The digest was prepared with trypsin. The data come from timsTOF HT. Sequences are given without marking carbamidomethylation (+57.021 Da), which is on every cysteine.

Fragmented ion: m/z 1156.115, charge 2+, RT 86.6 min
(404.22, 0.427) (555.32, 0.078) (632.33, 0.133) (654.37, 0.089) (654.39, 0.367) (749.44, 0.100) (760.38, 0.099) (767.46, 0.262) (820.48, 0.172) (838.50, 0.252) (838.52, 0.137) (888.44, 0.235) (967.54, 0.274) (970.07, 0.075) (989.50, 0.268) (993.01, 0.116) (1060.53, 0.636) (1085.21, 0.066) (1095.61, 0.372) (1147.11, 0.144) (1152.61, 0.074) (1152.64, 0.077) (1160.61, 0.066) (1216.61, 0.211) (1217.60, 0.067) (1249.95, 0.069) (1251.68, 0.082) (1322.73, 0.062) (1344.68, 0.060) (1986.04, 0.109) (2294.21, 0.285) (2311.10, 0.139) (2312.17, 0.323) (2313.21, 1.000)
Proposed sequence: NLVLDVLAEQGVATQQEVDAAK
Assignment confidence: 0.99
Monoisotopic mass: 2310.2067 Da; Cleavages seen: 14 of 21
Peak assignments: 404.22 = y4 | 555.32 = b5 | 632.33 = y6 | 654.39 = b6 | 749.44 = b7-18 | 760.38 = y7 | 767.46 = b7 | 820.48 = b8-18 | 838.50 = b8 | 888.44 = y8 | 967.54 = b9 | 989.50 = y9 | 993.01 = y19^2 | 1060.53 = y10 | 1095.61 = b10 | 1147.11 = parent-18^2 | 1152.64 = b11 | 1216.61 = y12 | 1251.68 = b12 | 1322.73 = b13 | 1344.68 = y13